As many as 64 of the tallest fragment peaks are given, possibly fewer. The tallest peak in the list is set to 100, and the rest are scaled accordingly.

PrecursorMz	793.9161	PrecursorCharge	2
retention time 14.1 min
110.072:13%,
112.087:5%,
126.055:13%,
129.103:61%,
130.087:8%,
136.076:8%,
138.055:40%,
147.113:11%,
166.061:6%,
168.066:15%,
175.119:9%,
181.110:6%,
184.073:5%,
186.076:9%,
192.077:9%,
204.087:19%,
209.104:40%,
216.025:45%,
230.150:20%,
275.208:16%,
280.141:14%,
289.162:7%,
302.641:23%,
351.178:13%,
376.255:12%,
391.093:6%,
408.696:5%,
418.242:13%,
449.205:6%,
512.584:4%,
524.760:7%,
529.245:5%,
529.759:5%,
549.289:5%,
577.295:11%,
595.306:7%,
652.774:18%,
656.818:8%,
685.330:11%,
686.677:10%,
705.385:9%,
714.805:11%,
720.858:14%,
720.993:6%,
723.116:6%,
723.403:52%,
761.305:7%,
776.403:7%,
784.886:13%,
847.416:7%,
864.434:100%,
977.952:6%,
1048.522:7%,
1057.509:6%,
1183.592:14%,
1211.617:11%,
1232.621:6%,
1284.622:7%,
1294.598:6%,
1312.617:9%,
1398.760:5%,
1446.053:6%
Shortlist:
#1 AHAAIREDPSYTKK 99%
Modifications: none
Mass error: -2.3 ppm
Cleavages seen: 8 of 13
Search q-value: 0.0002
Protein match: Large ribosomal subunit protein uL18 (EmuJ_000217700, A0A087W1E5)
Position in protein: 242-255
Protein's organism: Echinococcus multilocularis
Neutral mass: 1585.818 Da
Order not fixed by the main ion series: A1-H2, I5-D8, P9-S10
Interpreted peaks:
110.072 imm. H
112.087 imm. R-NH3
129.103 y1-H2O
130.087 y1-NH3
136.076 imm. Y
147.113 y1
181.110 a2
209.104 b2
230.150 internal TK
275.208 y2
280.141 b3
351.178 b4
376.255 y3
449.205 internal PSYT
524.760 b10++
577.295 internal PSYTK
656.818 b12++
705.385 y6-H2O
720.858 b13++
723.403 y6
847.416 b8-NH3
864.434 b8
1048.522 b10
1312.617 b12

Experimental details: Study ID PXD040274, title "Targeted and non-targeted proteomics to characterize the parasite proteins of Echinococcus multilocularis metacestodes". The sample was prepared from Echinococcus multilocularis. Sample details: material: metacestode vesicle tissue; method: nanoLC C18, Q Exactive, data-dependent label-free. The digest was prepared with trypsin. Fragmentation: HCD.